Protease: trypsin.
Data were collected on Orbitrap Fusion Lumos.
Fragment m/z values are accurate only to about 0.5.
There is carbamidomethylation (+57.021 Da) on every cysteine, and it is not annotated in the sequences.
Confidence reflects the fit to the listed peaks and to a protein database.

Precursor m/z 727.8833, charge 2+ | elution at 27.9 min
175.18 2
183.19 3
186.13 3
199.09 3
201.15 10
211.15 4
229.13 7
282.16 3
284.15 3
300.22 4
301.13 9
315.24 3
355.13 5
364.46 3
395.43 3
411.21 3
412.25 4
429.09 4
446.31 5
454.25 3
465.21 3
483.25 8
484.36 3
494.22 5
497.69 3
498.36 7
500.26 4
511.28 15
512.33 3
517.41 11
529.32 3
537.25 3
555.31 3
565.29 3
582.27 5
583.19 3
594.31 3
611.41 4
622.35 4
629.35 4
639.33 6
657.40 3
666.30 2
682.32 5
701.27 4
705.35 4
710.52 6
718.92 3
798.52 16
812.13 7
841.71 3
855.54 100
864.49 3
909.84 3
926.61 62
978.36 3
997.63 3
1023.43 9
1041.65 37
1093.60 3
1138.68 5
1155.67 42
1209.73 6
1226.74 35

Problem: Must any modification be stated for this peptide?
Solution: No, nothing to report.

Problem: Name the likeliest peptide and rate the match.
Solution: EVANDAGAPIATVAR
Posterior probability: 0.99

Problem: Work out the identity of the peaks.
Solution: y(9) = 855.54; y(10) = 926.61; y(12) = 1155.67; y(11) = 1041.65; y(13) = 1226.74; y(8) = 798.52; b(5)-H2O = 511.28; y(5) = 517.41; a(2) = 201.15; b(2) = 229.13; b(7)-H2O = 639.33; y(4) = 446.31; b(6)-H2O = 582.27; y(12)-NH3 = 1138.68; a(7) = 629.35; b(3) = 300.22; b(2)-H2O = 211.15; y(5)-NH3 = 500.26; precursor-H2O^2+ = 718.92; b(7) = 657.40; b(12)-NH3 = 1093.60; b(5) = 529.32; b(3)-H2O = 282.16; y(1) = 175.18